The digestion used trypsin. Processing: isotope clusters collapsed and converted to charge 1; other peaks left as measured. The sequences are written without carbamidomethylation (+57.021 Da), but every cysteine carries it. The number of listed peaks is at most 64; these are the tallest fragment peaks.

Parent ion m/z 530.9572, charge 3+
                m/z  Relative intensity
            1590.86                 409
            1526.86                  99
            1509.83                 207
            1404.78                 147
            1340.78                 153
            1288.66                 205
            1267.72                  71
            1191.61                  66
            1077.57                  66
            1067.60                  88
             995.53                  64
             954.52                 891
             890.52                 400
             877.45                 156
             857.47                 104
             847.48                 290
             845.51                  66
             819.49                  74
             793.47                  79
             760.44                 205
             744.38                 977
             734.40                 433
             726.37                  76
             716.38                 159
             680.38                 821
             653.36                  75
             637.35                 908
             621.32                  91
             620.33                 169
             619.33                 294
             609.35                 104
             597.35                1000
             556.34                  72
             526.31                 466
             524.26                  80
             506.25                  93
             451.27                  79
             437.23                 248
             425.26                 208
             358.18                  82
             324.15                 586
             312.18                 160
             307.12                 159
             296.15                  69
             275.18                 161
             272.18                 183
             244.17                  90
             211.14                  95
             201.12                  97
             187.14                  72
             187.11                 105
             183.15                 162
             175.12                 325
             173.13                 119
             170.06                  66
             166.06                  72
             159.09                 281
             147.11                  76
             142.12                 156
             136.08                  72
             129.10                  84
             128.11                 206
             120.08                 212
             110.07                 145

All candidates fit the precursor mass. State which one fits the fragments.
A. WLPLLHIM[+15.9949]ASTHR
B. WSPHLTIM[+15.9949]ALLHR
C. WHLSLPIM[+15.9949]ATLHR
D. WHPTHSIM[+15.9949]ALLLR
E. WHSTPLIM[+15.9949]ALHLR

(C)
Count the b and y ions that match: 4 for A, 5 for B, 17 for C, 4 for D and 5 for E.

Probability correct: 0.99
Ions assigned:
597.35 → y5
744.38 → y6
637.35 → b5
954.52 → y8
680.38 → y6-CH4SO
324.15 → b2
526.31 → y4
734.40 → b6
1590.86 → p
890.52 → y8-CH4SO
175.12 → y1
619.33 → b5-H2O
847.48 → b7
159.09 → imm. W
437.23 → b3
425.26 → y3
183.15 → internal-LP-CO
312.18 → y2
716.38 → b6-H2O
1340.78 → y12-CH4SO
1404.78 → y12
110.07 → imm. H
173.13 → internal-LS-CO
857.47 → y7
609.35 → a5
201.12 → internal-LS
211.14 → internal-LP
506.25 → b4-H2O
1067.60 → y9
358.18 → internal-PIM[+15.9949]
524.26 → b4
793.47 → y7-CH4SO
451.27 → internal-HLSL
726.37 → y6-H2O
819.49 → a7
1267.72 → y11
296.15 → a2